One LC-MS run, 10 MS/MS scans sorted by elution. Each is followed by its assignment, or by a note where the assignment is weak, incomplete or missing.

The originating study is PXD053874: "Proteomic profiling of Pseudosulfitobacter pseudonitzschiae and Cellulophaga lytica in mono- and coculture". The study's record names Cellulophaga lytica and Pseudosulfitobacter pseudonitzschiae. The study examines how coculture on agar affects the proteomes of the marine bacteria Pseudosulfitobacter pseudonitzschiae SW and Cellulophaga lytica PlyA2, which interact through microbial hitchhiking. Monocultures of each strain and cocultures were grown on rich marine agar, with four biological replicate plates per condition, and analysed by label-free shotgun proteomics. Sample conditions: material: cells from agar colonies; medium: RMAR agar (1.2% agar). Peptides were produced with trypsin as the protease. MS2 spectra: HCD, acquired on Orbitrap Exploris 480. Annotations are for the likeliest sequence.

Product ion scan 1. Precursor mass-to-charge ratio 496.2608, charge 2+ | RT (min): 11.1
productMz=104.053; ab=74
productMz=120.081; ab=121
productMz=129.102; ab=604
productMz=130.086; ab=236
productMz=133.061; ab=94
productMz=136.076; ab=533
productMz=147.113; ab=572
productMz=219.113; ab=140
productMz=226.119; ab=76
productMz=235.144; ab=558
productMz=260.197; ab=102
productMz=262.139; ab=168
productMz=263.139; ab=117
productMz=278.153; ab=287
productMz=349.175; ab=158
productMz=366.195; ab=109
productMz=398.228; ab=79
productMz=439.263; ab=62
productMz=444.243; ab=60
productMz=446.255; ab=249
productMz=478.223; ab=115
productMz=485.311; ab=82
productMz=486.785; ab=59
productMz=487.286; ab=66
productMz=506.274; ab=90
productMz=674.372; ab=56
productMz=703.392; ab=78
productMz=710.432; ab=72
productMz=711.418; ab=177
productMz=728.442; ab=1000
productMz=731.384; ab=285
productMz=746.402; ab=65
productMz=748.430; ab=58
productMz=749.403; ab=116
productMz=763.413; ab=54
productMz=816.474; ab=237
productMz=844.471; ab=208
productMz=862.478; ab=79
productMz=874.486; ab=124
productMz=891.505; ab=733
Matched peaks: -
Best hit: no confident match

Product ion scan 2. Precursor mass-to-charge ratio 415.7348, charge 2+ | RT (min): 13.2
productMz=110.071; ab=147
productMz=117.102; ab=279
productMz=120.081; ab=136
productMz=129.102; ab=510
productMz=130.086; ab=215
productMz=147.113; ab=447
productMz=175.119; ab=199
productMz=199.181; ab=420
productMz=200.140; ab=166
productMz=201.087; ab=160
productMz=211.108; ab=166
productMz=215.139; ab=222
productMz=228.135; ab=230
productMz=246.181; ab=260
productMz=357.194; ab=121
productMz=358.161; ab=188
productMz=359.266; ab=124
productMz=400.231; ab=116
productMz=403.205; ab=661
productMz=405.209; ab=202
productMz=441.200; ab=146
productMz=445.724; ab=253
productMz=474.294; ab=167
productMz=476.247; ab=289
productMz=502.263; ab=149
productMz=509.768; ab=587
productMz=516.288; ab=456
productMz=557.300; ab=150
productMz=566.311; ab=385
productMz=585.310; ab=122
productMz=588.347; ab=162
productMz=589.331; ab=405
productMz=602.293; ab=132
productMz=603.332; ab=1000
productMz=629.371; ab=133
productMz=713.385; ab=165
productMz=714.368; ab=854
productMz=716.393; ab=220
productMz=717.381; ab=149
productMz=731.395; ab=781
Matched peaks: 129.102 y1-H2O, 130.086 y1-NH3, 147.113 y1, 200.140 a2, 211.108 b2-NH3, 228.135 b2, 246.181 y2, 357.194 y6-H2O^2, 358.161 internal-EDI, 359.266 y3, 474.294 y4, 603.332 y5, 713.385 y6-H2O, 714.368 y6-NH3, 731.395 y6
Best hit: VQEDIVK (prob. 99%)
Chemical formula: C36H63N9O13
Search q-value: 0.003

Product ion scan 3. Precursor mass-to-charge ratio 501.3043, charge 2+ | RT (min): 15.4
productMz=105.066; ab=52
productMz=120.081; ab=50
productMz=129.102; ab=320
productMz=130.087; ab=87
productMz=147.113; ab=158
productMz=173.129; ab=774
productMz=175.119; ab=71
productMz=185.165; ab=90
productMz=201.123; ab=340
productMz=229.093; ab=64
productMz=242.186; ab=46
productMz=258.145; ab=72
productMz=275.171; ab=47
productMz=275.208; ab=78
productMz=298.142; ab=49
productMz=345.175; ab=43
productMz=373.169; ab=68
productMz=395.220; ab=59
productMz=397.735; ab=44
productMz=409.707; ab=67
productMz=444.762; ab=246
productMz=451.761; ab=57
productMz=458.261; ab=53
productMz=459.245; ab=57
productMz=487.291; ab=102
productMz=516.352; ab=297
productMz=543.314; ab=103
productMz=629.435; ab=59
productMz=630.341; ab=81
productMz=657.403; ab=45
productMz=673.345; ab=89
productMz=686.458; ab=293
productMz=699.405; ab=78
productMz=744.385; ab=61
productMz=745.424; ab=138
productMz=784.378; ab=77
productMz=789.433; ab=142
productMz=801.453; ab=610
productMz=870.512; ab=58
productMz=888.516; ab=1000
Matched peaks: -
Best hit: unidentified

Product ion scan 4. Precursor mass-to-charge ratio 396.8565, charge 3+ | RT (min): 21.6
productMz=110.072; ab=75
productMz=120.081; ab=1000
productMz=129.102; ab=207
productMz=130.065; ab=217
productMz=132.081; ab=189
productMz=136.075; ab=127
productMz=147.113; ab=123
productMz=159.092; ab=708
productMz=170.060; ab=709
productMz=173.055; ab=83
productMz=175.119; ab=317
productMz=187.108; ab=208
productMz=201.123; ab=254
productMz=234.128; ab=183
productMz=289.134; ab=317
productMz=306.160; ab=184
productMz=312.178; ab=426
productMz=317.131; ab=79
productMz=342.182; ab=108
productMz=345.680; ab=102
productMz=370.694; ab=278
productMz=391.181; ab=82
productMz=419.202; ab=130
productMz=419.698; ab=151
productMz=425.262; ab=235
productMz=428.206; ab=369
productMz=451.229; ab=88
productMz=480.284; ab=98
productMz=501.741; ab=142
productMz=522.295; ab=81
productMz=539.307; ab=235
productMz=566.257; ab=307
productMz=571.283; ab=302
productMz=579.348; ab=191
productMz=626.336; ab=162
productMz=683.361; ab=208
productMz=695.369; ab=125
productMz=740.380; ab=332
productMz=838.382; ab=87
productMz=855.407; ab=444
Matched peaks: -
Best hit: no peptide assigned

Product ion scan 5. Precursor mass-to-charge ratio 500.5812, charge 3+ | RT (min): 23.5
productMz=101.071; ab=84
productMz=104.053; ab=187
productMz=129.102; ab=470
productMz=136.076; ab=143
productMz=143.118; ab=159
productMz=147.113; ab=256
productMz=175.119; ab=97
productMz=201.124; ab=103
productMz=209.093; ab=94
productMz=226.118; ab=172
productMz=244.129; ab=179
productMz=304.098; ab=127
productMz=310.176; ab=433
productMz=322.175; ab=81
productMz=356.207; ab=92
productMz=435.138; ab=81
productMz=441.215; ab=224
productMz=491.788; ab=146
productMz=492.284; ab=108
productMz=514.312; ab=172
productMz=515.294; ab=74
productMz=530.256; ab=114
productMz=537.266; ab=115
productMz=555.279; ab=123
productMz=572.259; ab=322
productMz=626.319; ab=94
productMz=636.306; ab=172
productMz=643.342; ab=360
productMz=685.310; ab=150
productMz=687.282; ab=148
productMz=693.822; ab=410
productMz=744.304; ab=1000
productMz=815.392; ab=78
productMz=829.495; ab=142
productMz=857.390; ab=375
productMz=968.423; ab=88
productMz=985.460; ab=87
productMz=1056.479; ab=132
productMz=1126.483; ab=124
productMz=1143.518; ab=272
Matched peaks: -
Best hit: no peptide assigned

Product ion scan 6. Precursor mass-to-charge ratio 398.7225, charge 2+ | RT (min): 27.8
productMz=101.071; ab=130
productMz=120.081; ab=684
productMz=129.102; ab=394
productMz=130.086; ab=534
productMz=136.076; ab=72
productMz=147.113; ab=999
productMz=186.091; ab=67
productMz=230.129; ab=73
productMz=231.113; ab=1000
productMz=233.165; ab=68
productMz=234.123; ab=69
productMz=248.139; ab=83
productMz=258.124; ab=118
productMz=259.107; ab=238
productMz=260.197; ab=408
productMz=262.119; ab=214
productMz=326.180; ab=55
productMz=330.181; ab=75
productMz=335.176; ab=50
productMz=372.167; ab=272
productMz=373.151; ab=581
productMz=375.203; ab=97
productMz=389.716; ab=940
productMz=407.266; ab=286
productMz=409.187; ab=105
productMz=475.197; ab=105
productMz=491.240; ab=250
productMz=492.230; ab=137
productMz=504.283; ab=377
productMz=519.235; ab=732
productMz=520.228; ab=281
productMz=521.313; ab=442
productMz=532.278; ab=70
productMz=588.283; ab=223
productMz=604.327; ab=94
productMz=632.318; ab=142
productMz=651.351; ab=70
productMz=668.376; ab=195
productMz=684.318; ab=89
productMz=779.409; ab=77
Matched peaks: -
Best hit: no reliable match

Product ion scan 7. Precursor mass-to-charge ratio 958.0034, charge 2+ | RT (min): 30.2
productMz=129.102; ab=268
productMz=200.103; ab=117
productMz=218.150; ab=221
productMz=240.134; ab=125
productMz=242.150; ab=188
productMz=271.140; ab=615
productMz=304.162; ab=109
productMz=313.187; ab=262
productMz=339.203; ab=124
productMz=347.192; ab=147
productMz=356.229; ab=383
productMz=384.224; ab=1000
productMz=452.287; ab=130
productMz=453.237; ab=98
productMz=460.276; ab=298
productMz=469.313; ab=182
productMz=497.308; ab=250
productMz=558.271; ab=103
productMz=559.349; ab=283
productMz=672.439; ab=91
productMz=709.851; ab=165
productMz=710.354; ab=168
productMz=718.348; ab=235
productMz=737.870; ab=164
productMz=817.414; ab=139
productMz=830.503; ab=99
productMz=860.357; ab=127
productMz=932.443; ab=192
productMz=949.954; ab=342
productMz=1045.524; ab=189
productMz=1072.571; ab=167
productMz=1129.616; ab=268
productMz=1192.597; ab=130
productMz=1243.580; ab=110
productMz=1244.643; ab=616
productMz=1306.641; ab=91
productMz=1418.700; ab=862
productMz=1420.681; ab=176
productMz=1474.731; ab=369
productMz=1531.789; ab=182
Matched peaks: -
Best hit: unknown
Some peaks fit a peptide that may have been co-isolated: QAGGEPANFLDVGGTADAAR, charge 2, m/z 958.96; its peaks: 200.103 b2, 718.348 y8, 817.414 y9, 932.443 y10, 1045.524 y11, 1192.597 y12, 1306.641 y13, 1474.731 y15

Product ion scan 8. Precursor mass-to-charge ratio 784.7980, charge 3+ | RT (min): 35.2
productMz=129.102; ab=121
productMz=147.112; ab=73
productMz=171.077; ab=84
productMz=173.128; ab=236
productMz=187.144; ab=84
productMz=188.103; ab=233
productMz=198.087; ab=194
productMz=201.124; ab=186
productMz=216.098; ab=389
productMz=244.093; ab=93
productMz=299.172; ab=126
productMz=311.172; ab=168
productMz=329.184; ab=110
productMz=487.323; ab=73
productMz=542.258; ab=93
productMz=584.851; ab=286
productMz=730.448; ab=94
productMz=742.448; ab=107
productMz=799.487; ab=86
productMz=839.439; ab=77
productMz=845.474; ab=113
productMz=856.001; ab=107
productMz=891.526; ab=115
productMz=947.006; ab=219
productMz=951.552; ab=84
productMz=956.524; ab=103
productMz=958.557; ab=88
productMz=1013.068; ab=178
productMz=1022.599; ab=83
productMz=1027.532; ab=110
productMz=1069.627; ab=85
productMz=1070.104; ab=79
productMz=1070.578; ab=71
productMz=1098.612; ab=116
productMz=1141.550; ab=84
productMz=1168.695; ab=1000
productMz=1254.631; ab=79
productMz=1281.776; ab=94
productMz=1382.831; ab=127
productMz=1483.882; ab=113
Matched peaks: -
Best hit: none found

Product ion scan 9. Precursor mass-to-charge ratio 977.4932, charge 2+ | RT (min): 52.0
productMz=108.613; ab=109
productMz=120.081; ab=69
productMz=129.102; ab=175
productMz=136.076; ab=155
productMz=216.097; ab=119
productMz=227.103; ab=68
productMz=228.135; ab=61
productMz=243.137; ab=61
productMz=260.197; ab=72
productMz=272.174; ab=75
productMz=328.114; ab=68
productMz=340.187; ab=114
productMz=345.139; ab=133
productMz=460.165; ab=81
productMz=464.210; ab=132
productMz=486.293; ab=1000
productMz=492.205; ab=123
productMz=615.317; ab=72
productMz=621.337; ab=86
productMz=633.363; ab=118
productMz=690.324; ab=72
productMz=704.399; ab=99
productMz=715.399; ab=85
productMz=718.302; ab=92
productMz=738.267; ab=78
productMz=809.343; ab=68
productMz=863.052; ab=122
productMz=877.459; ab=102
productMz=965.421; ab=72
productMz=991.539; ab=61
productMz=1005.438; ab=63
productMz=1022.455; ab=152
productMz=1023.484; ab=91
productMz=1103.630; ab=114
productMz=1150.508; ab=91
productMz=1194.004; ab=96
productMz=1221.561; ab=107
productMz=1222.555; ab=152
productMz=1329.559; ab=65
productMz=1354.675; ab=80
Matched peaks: 129.102 y1-H2O, 136.076 Y immonium, 216.097 b2, 328.114 b3-NH3, 345.139 b3, 460.165 b4, 615.317 y5, 738.267 b6, 877.459 y7, 1103.630 y9, 1222.555 b10-H2O
Best hit: NTEDYDILLYVANWPK (prob. 75%); else something unlisted (prob. 25%)

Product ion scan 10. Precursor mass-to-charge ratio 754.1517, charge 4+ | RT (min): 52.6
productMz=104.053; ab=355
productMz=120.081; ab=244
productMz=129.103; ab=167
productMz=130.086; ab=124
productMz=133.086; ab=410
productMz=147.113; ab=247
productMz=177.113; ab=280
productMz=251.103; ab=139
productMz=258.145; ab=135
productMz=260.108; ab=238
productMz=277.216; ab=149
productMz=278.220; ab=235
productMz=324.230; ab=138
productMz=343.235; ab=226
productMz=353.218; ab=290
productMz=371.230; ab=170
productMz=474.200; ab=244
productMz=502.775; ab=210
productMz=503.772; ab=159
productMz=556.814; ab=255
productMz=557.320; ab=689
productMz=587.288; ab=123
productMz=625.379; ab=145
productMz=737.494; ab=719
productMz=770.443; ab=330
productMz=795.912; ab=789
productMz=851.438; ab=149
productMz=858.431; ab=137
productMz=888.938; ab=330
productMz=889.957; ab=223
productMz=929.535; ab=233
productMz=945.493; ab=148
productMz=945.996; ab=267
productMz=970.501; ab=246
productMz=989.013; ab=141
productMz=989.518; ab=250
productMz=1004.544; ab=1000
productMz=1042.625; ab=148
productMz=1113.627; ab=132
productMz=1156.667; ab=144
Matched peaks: 104.053 M immonium, 120.081 F immonium, 129.103 y1-H2O, 130.086 y1-NH3, 147.113 y1, 260.108 b2, 343.235 y3, 353.218 internal-LEK-H2O, 371.230 internal-LEK, 770.443 y14^2, 929.535 y8, 1042.625 y9, 1156.667 y10
Best hit: MQMNPHFIFNTLAAIQNITLEKDPVK (prob. 90%)
Chemical formula: C136H217N35O38S2
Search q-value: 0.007